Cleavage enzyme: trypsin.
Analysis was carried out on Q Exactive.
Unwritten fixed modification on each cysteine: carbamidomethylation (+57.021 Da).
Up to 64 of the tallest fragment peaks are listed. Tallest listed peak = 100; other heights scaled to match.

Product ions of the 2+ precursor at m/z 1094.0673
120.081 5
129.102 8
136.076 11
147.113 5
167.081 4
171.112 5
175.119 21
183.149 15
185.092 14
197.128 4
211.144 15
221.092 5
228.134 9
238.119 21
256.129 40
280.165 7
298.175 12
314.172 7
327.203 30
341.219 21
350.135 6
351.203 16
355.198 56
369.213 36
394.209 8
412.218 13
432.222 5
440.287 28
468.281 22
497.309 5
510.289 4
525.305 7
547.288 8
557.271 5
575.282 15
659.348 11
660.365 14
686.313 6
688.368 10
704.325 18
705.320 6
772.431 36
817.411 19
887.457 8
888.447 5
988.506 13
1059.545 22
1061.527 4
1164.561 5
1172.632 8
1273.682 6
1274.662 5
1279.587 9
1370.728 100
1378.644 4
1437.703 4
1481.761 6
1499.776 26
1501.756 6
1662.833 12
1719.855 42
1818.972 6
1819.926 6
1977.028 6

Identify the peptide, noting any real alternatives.
IPSAVGYQ(deam)PTLATDLGGLQER [99%]

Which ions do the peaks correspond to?
136.076 = imm(Y), 167.081 = int. PS-H2O, 171.112 = int. AV, 175.119 = y1, 183.149 = a2, 185.092 = int. PS, 211.144 = b2, 221.092 = int. GY, 228.134 = int. AVG, 238.119 = int. PSA-H2O, 256.129 = int. PSA, 280.165 = b3-H2O, 298.175 = b3, 341.219 = a4, 350.135 = int. GYQ(deam), 351.203 = b4-H2O, 355.198 = int. PSAV, 369.213 = b4, 412.218 = int. PSAVG, 432.222 = y3, 440.287 = a5, 468.281 = b5, 497.309 = a6, 525.305 = b6, 575.282 = int. PSAVGY, 659.348 = y6, 688.368 = b7, 772.431 = y7, 817.411 = b8, 887.457 = y8, 988.506 = y9, 1059.545 = y10, 1172.632 = y11, 1273.682 = y12, 1370.728 = y13, 1481.761 = y14-H2O, 1499.776 = y14, 1662.833 = y15, 1719.855 = y16

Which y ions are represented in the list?
y1, y3, y6, y7, y8, y9, y10, y11, y12, y13, y14, y15 and y16.

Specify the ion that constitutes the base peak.
For m/z 1370.728, the assignment is y13: the last 13 residues (PTLATDLGGLQER), charge 1+.